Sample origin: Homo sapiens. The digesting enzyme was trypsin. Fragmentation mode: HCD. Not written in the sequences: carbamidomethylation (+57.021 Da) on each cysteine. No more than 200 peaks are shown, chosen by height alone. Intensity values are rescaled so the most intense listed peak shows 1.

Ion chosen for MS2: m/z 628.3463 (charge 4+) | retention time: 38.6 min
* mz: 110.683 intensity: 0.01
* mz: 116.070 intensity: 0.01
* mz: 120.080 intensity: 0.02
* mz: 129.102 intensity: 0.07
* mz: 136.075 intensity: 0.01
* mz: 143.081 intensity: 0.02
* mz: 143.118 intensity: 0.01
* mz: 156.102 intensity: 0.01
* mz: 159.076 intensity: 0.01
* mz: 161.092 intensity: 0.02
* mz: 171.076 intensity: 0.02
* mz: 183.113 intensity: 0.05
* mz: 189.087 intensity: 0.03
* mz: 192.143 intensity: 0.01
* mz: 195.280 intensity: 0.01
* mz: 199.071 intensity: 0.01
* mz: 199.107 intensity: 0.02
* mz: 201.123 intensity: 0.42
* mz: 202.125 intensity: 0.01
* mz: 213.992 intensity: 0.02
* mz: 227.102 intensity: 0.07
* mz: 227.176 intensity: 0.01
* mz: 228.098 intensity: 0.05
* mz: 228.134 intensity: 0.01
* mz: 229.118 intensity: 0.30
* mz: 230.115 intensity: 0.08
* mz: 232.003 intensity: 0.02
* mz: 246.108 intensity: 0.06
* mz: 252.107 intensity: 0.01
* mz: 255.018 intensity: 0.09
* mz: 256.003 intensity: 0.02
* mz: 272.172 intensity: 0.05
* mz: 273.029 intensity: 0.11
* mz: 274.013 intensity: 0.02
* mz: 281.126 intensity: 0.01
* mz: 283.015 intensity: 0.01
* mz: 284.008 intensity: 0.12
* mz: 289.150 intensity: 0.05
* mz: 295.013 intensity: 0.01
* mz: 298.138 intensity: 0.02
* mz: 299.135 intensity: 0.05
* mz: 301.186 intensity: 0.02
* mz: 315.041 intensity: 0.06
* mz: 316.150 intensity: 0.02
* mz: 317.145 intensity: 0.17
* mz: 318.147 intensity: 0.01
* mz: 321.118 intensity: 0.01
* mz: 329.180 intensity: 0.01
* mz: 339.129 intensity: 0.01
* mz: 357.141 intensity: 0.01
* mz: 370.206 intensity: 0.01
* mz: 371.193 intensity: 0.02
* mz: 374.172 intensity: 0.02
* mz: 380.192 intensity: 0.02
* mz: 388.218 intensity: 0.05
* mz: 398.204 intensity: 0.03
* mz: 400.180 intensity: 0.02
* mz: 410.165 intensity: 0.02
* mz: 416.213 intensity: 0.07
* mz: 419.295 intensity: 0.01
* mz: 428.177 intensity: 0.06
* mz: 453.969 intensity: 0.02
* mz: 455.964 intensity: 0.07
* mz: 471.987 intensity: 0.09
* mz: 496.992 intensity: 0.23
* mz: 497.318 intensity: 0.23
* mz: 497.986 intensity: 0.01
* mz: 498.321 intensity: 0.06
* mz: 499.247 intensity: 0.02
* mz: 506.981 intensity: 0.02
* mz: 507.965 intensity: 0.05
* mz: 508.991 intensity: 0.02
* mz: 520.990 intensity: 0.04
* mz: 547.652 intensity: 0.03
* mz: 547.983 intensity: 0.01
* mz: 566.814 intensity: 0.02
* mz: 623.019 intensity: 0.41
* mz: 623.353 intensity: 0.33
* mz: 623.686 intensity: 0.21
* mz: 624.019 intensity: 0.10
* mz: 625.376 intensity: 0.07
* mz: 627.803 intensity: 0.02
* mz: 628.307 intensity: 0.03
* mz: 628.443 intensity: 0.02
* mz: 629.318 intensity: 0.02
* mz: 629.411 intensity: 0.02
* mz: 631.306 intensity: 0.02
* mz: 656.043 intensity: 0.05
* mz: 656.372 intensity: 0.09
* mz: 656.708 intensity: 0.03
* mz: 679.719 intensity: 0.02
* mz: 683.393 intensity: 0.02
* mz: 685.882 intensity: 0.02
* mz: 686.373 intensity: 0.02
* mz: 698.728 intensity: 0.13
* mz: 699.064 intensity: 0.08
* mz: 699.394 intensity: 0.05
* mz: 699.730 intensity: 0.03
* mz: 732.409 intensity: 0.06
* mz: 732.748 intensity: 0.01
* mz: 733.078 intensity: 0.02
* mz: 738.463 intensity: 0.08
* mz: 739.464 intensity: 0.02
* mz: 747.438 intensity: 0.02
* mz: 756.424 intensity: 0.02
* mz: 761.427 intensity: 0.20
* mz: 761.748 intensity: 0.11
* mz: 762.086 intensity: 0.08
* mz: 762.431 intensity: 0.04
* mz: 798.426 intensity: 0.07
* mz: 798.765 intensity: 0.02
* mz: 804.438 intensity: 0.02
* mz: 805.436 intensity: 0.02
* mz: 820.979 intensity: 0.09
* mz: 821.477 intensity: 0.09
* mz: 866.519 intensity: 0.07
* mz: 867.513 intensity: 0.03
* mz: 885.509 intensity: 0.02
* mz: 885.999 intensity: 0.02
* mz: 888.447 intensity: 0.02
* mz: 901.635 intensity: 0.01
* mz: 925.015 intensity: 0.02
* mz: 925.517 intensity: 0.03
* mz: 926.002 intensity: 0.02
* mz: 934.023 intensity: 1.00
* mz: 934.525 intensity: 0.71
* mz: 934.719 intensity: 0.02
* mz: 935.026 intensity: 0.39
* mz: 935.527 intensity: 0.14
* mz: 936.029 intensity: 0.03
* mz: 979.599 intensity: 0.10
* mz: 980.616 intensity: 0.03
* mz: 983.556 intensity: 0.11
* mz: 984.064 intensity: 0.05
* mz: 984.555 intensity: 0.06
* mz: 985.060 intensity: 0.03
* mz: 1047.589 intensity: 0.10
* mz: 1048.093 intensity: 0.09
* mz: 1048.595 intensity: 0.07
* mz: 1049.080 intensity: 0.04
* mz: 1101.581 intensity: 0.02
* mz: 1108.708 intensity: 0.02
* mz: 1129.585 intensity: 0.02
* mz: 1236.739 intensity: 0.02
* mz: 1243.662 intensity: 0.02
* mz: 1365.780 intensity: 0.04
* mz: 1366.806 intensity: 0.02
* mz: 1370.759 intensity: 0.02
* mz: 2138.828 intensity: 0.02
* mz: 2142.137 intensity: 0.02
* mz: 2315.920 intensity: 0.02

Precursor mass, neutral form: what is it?
By the relation M = (m/z − 1.00728) × 4, M is 2509.356 Da.

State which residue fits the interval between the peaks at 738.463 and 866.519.
Gap: 128.056 | Match: glutamine (Q) | Residue mass: 128.059

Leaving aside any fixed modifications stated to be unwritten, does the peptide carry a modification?
Negative.

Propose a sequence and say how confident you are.
#1 VESTGAVPEFKEEKLQLQPKPR (secure)

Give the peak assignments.
272.172 -> y2, 497.318 -> y4, 625.376 -> y5, 738.463 -> y6, 866.519 -> y7, 979.599 -> y8, 1236.739 -> y10, 1365.780 -> y11, 683.393 -> y11^2+, 747.438 -> y12^2+, 820.979 -> y13^2+, 547.652 -> y13^3+, 934.023 -> y15^2+, 623.019 -> y15^3+, 983.556 -> y16^2+, 656.043 -> y16^3+, 679.719 -> y17^3+, 1047.589 -> y18^2+, 698.728 -> y18^3+, 732.409 -> y19^3+, 761.427 -> y20^3+, 804.438 -> y21^3+, 229.118 -> b2, 316.150 -> b3, 925.015 -> y15-H2O^2+, 925.517 -> y15-NH3^2+, 298.138 -> b3-H2O, 201.123 -> a2, 159.076 -> TG internal, 161.092 -> ST-CO internal, 171.076 -> ST-H2O internal, 189.087 -> ST internal, 199.107 -> PE-CO internal, 227.102 -> PE internal, 228.098 -> STG-H2O internal, 228.134 -> GAV internal, 230.115 -> TGA internal, 246.108 -> STG internal, 317.145 -> STGA internal, 329.180 -> TGAV internal, 370.206 -> QLQ internal, 374.172 -> PEF internal, 631.306 -> PEFKE internal, 120.080 -> imm F, 202.125 -> a2 isotope, 318.147 -> STGA internal isotope, 498.321 -> y4 isotope, 547.983 -> y13^3+ isotope, 623.353 -> y15^3+ isotope, 623.686 -> y15^3+ 2nd isotope, 624.019 -> y15^3+ 3rd isotope, 656.372 -> y16^3+ isotope, 656.708 -> y16^3+ 2nd isotope, 699.064 -> y18^3+ isotope, 699.394 -> y18^3+ 2nd isotope, 699.730 -> y18^3+ 3rd isotope, 732.748 -> y19^3+ isotope, 733.078 -> y19^3+ 2nd isotope, 739.464 -> y6 isotope, 821.477 -> y13^2+ isotope, 934.525 -> y15^2+ isotope, 935.026 -> y15^2+ 2nd isotope, 935.527 -> y15^2+ 3rd isotope, 984.064 -> y16^2+ isotope, 1048.093 -> y18^2+ isotope, 1048.595 -> y18^2+ 2nd isotope

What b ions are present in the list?
b2 and b3.